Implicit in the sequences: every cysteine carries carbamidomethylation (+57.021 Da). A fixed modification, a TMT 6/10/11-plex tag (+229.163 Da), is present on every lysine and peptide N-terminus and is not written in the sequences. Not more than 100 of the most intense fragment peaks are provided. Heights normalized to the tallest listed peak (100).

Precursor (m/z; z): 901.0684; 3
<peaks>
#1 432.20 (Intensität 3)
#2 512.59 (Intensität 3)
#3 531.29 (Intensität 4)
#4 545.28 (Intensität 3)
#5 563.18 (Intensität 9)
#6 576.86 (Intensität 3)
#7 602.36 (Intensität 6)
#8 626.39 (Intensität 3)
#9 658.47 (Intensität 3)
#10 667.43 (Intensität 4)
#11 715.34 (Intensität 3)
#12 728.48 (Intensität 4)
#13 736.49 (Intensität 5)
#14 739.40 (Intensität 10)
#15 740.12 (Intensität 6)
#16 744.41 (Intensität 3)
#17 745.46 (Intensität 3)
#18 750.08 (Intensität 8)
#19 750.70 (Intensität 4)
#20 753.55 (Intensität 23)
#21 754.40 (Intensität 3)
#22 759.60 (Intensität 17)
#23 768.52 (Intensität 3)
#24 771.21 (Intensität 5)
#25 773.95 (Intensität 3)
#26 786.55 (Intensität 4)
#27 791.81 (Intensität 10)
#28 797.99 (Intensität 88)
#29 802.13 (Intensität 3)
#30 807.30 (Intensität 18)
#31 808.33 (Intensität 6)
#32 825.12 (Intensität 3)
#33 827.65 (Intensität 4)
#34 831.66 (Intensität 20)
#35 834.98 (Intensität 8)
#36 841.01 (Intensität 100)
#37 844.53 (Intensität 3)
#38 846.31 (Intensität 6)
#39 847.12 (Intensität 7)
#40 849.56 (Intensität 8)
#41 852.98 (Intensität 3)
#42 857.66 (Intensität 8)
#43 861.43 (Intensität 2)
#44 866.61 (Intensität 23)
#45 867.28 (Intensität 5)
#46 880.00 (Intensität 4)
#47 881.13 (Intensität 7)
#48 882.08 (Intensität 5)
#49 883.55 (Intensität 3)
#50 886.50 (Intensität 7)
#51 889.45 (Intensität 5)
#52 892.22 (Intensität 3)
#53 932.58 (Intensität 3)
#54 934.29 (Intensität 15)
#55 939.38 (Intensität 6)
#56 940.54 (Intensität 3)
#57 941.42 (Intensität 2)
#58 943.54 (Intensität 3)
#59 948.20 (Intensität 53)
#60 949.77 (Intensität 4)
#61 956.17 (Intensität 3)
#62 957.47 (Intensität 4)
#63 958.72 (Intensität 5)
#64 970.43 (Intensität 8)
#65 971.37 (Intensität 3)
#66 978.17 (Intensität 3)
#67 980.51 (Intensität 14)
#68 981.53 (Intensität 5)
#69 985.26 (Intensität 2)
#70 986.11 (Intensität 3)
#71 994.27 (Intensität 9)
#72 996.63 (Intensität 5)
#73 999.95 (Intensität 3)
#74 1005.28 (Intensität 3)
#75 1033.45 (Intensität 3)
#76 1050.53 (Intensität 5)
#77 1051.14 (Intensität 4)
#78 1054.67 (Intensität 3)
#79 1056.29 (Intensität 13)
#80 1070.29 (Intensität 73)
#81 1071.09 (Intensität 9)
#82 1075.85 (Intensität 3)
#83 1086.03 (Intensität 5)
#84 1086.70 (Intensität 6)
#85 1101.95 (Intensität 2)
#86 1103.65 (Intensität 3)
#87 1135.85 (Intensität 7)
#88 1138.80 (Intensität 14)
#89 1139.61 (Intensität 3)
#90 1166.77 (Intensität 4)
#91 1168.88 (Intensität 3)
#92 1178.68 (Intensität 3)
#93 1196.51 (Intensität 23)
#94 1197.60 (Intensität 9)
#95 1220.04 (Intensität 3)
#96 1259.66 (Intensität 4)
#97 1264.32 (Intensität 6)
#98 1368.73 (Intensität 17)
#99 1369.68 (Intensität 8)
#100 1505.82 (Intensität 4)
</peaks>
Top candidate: FVEMLMWSDHPEYPFHDEY
Match probability: 99%
Modifications: only the fixed ones; Chemical formula: C124[13C]4H170N25[15N]O35S2; Calculated monoisotopic mass: 2700.1868 Da; Error: -1.3 ppm; Explained intensity: 59%; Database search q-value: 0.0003; Protein's organism: Rattus norvegicus; Neutral mass: 2700.183 Da
Labelled peaks: 563.18 (y4+); 667.43 (y10++); 736.49 (b4+); 753.55 (b10++); 759.60 (b16+++ or y12-H2O++); 797.99 (b17+++); 807.30 (y6+); 808.33 (y6+ 13C); 841.01 (b18+++); 849.56 (b5+); 861.43 (y13++); 866.61 (b12++); 948.20 (b13++); 970.43 (y7+); 971.37 (y7+ 13C); 980.51 (b6+); 981.53 (b6+ 13C); 1070.29 (b15++); 1138.80 (b16++); 1196.51 (y9+); 1197.60 (y9+ 13C); 1368.73 (b9+); 1369.68 (b9+ 13C); 1505.82 (b10+)

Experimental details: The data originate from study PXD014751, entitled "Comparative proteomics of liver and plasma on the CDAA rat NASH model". The sample is from Rattus norvegicus. Sample conditions: strain: Han Wistar (RjHan:WI); time: 12 weeks on diet; diet: CDAA and CSAA animals mixed in one TMT plex. Proteins were proteolysed with trypsin. How were the spectra acquired? On Orbitrap Fusion Lumos, using CID. The fragment scans are low resolution (about ±0.5 m/z).